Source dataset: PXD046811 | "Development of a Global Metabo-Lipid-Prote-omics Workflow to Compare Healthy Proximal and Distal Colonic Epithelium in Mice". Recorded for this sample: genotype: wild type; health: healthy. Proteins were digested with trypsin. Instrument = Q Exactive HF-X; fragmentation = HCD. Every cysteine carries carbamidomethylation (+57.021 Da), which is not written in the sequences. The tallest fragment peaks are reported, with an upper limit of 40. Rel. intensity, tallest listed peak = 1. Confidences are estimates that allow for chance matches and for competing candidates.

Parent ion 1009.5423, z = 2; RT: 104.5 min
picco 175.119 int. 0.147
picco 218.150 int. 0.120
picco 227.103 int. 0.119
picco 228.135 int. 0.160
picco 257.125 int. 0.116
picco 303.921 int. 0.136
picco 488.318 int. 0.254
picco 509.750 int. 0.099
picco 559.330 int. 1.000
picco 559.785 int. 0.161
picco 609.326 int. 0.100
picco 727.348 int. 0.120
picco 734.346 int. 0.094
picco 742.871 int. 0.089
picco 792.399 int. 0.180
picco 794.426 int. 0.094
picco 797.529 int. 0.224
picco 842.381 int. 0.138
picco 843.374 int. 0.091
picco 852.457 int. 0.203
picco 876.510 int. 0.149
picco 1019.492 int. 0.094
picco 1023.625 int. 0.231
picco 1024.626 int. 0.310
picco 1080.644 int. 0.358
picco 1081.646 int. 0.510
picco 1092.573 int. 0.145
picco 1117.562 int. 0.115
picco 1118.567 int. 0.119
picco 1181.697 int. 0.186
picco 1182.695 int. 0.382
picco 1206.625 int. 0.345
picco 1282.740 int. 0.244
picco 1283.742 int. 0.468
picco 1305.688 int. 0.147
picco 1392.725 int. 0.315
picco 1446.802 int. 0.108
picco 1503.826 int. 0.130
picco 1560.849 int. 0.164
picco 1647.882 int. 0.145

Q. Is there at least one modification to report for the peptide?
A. No modifications to list.

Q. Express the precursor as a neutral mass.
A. Mass (neutral) 2017.070 Da, computed as (m/z − 1.00728) × 2.

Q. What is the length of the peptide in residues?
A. 19 amino acid residues.

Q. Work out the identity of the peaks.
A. 218.150 is y2, 559.330 is y5, 876.510 is y8, 1092.573 is y10, 1206.625 is y11, 1305.688 is y12, 1392.725 is y13, 852.457 is y16++, 228.135 is b2, 609.326 is b6-NH3

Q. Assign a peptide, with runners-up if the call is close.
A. LNSPTLSVNSEGFIPMLAK (90%)

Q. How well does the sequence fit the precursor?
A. The theoretical m/z is 1009.5350, which gives an error of +7.2 ppm.

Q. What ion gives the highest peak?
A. Identity of m/z 559.330: y5 - the last 5 residues (PMLAK), charge 1+.